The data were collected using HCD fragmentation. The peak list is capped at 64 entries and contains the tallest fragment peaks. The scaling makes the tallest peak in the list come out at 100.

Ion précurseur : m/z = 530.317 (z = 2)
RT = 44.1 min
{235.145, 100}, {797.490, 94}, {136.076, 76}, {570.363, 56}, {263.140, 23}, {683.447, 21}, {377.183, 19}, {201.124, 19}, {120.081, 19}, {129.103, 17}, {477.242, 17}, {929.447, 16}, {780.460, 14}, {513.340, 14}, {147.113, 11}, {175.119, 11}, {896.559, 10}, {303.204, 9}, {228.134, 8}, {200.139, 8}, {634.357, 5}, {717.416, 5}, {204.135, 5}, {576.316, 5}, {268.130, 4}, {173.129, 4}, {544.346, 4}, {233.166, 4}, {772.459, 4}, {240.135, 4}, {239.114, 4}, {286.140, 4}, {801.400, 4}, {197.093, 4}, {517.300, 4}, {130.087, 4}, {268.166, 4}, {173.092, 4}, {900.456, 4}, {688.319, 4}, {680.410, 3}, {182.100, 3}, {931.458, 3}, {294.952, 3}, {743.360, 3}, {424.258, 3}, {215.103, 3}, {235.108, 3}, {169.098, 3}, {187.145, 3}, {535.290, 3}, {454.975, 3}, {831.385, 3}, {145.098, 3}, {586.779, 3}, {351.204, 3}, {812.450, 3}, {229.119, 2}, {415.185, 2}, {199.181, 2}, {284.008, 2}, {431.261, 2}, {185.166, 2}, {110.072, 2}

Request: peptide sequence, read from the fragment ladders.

The precursor at m/z 530.317, charge 2+, has a neutral mass of 1058.619 Da.

Start at 19.018 (water plus a proton) and follow the y series from the C-terminus:
y1 147.113: +128.095 = K
y ion 303.204: +156.091 = a gap (could be R, or G + V, in either order)
y ion 513.340: +210.136 = a gap (could be L/I + P, in either order)
y ion 570.363: +57.023 = G
y ion 683.447: +113.084 = L/I
y ion 797.490: +114.043 = N
y ion 896.559: +99.069 = V
What is left from the last y ion to MH+: 163.07 = Y

b fragments, read from the N-terminus, starting with one proton (1.007):
b2 263.140: +262.133 = a gap (could be V + Y, in either order)
b3 377.183: +114.043 = N

Putting the steps together: YVNLG[gap 210.136][gap 156.091]K. This is not a full sequence. Each L may be isoleucine.

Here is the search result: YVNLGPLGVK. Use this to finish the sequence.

Gap 210.136 -> PL (210.137)
Gap 156.091 -> GV (156.090)
The whole peptide comes to 1058.612 Da, against 1058.619 measured.

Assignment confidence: 99%
Labelled peaks: a2 235.145 | y8 797.490 | immonium Y 136.076 | y6 570.363 | b2 263.140 | y7 683.447 | b3 377.183 | y1-18 129.103 | y8-17 780.460 | y5 513.340 | y1 147.113 | y9 896.559 | y3 303.204 | internal NL 228.134 | internal NL-28 200.139 | y1-17 130.087 | internal LGP 268.166